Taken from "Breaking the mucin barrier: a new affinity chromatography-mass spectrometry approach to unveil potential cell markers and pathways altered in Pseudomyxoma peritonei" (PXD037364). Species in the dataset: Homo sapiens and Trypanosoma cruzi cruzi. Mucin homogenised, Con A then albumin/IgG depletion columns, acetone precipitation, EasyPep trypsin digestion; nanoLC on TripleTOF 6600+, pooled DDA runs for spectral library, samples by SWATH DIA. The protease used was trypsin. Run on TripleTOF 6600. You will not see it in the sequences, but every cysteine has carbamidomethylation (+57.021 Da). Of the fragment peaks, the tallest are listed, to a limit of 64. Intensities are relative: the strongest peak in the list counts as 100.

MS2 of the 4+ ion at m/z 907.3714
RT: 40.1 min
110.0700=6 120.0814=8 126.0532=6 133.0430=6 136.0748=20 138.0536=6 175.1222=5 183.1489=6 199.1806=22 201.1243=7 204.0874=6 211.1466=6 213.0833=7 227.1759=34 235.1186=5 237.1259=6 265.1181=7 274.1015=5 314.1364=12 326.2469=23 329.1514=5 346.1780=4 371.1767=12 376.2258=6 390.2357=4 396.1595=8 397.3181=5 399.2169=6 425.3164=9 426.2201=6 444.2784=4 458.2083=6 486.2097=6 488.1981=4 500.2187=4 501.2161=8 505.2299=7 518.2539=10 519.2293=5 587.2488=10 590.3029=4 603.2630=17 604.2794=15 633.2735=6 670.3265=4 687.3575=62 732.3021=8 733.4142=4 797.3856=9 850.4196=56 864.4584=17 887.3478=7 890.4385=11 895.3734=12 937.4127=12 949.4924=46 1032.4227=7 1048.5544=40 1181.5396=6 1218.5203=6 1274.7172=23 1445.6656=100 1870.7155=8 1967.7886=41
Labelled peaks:
| m/z | ion |
|---|---|
| 110.0700 | immonium H |
| 120.0814 | immonium F |
| 133.0430 | immonium C(cam) |
| 136.0748 | immonium Y |
| 175.1222 | y1 |
| 314.1364 | b3 |
| 329.1514 | y3-NH3 |
| 346.1780 | y3 |
| 371.1767 | int. LCP |
| 587.2488 | b5 |
| 603.2630 | y5 |
| 633.2735 | int. PIFCD |
| 732.3021 | y6 |
| 797.3856 | b7 |
| 887.3478 | y13 2+ |
| 895.3734 | y7 |
| 1032.4227 | y8 |
| 1218.5203 | y9 |
| 1870.7155 | y14 |
| 1967.7886 | y15 |
Candidate peptides:
  TPDLCPIFCDYYNPPHECEWHYEPCGNR [90%]
Formula: C159H216N42O49S4
Explained intensity: 25%
Backbone bonds with an ion: 13 of 27
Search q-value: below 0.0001
Protein match: Mucin-2 (MUC2, Q02817)
Organism: Homo sapiens